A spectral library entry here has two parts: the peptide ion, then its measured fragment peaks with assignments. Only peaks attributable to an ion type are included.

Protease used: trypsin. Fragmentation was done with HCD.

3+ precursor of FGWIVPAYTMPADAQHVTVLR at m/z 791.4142
1438.753(141) [y13], 1337.704(150) [y12], 1206.664(999) [y11], 1189.631(39) [y11-NH3], 1109.616(47) [y10], 1038.576(56) [y9], 923.544(164) [y8], 885.455(116) [y16^2], 852.514(41) [y7], 801.414(43) [y14^2],
724.452(72) [y6], 669.355(71) [y12^2], 603.836(197) [y11^2], 603.332(42) [b5], 587.395(30) [y5], 575.339(53) [a5], 564.251(74) [int PAYTM], 504.263(148) [b4], 476.267(118) [a4], 456.262(39) [int GWIV],
433.210(177) [int PAYT], 391.178(487) [b3], 357.193(88) [int GWI], 336.158(35) [int AYT], 332.162(171) [int PAY], 300.171(38) [int WI], 288.206(30) [y2], 272.176(75) [int WI-CO], 268.168(28) [int VPA], 265.119(26) [int YT],
247.109(29) [int YT-H2O], 244.109(127) [int GW], 213.160(28) [int IV], 205.099(49) [b2], 201.125(27) [int VT], 197.129(40) [int VP], 187.088(77) [b2-H2O], 185.166(34) [int IV-CO], 175.120(79) [y1], 169.135(26) [int VP-CO],
169.098(257) [int PA], 159.092(712) [immonium W], 141.103(102) [int PA-CO], 136.076(125) [immonium Y], 120.081(162) [immonium F], 110.072(52) [immonium H]
Probability correct: 95%

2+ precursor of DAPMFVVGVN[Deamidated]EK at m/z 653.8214
1120.586(112) [y10], 1023.519(392) [y9], 1005.513(43) [y9-H2O], 892.480(833) [y8], 874.466(60) [y8-H2O], 745.413(434) [y7], 646.343(580) [y6], 631.330(82) [int PMFVVG], 628.336(79) [y6-H2O], 574.309(100) [int PMFVV],
562.237(49) [b5], 560.793(141) [y10^2], 547.275(704) [y5], 490.251(142) [y4], 475.240(322) [int PMFV], 472.243(65) [y4-H2O], 415.166(63) [b4], 403.234(102) [int FVVG], 401.170(95) [int GVN[Deamidated]E], 397.158(42) [b4-H2O],
391.184(822) [y3], 376.170(559) [int PMF], 371.195(148) [int VGVN[Deamidated]], 346.214(50) [int FVV], 344.145(44) [int VN[Deamidated]E], 284.125(406) [b3], 279.117(75) [int MF], 276.156(829) [y2], 266.115(90) [b3-H2O], 258.145(492) [y2-H2O],
256.168(78) [int VVG], 251.123(48) [int MF-CO], 247.146(141) [int FV], 229.101(855) [int PM], 219.151(84) [int FV-CO], 201.107(999) [int PM-CO], 187.072(133) [b2], 159.077(579) [a2], 157.098(50) [int VG], 147.114(388) [y1],
130.087(184) [y1-NH3], 129.103(417) [y1-H2O], 120.081(682) [immonium F]
Probability correct: 99%

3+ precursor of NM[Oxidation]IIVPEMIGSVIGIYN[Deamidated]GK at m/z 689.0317
951.519(109) [y9], 944.460(347) [b8], 813.413(266) [b7], 765.417(422) [y7], 652.331(540) [y6], 595.316(92) [y5], 587.326(542) [b5], 570.297(120) [b5-NH3], 488.256(429) [b4], 482.226(458) [y4],
375.171(465) [b3], 358.149(120) [b3-NH3], 319.162(460) [y3], 301.152(144) [y3-H2O], 284.199(108) [int IGI], 262.087(460) [b2], 204.135(385) [y2], 187.109(91) [y2-NH3], 147.114(453) [y1], 136.076(999) [immonium Y],
130.087(188) [y1-NH3], 129.103(577) [y1-H2O]
Probability correct: 99%